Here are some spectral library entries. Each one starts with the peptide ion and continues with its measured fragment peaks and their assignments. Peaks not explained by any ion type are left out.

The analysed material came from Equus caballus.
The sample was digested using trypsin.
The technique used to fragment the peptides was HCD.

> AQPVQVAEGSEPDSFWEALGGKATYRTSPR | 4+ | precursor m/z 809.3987
| 159.091 | 34 | <imm. W>;
| 169.133 | 43 | <int(PV-CO)>;
| 183.076 | 22 | <b2-NH3>;
| 197.128 | 24 | <int(PV)>;
| 200.103 | 36 | <b2>;
| 200.139 | 15 | <int(KA)>;
| 201.087 | 13 | <int(AE)>;
| 213.087 | 14 | <int(PD)>;
| 227.102 | 13 | <int(EP)>;
| 228.134 | 17 | <int(VQ)>;
| 300.119 | 13 | <int(PDS)>;
| 325.186 | 74 | <int(QPV)>;
| 424.255 | 20 | <int(PVQV)>;
| 495.291 | 13 | <int(PVQVA)>;
| 597.322 | 39 | <y11 2+>;
| 624.335 | 10 | <int(PVQVAE)>;
| 653.864 | 27 | <y12 2+>;
| 689.383 | 58 | <y13 2+>;
| 713.691 | 21 | <y19 3+>;
| 753.904 | 54 | <y14 2+>;
| 846.943 | 55 | <y15 2+>;
| 920.482 | 16 | <y16 2+>;
| 963.994 | 48 | <y17 2+>;
| 1021.507 | 14 | <y18 2+>;
| 1061.526 | 10 | <y19-NH3 2+>;
| 1070.034 | 100 | <y19 2+>;
| 1134.556 | 9 | <y20 2+>;
| 1178.074 | 12 | <b23 2+>;
| 1206.584 | 27 | <y22 2+>;
| 1271.112 | 13 | <y23 2+>;
| 1306.629 | 20 | <y24 2+>
Assignment confidence: high, 99%

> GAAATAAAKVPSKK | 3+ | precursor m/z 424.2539
| 143.082 | 25 | <int(AA)>;
| 145.097 | 21 | <int(AT-CO)>;
| 147.113 | 37 | <y1>;
| 155.082 | 38 | <int(AT-H2O)>;
| 173.092 | 32 | <int(AT)>;
| 198.124 | 6 | <int(SK-H2O)>;
| 200.103 | 31 | <b3>;
| 200.139 | 20 | <int(AK)>;
| 216.134 | 8 | <int(SK)>;
| 226.118 | 59 | <int(AAT-H2O)>;
| 244.129 | 36 | <int(AAT)>;
| 275.208 | 10 | <y2>;
| 299.208 | 11 | <int(AKV)>;
| 313.186 | 39 | <int(PSK)>;
| 315.166 | 19 | <int(AAAT)>;
| 414.762 | 15 | <y8 2+>;
| 441.281 | 31 | <y4-H2O>;
| 450.286 | 23 | <y9 2+>;
| 459.291 | 100 | <y4>;
| 500.811 | 30 | <y10 2+>;
| 536.329 | 17 | <y11 2+>;
| 558.361 | 21 | <y5>;
| 571.847 | 11 | <y12 2+>;
| 686.456 | 11 | <y6>;
| 757.495 | 29 | <y7>;
| 828.533 | 39 | <y8>;
| 899.563 | 11 | <y9>
Assignment confidence: high, 99%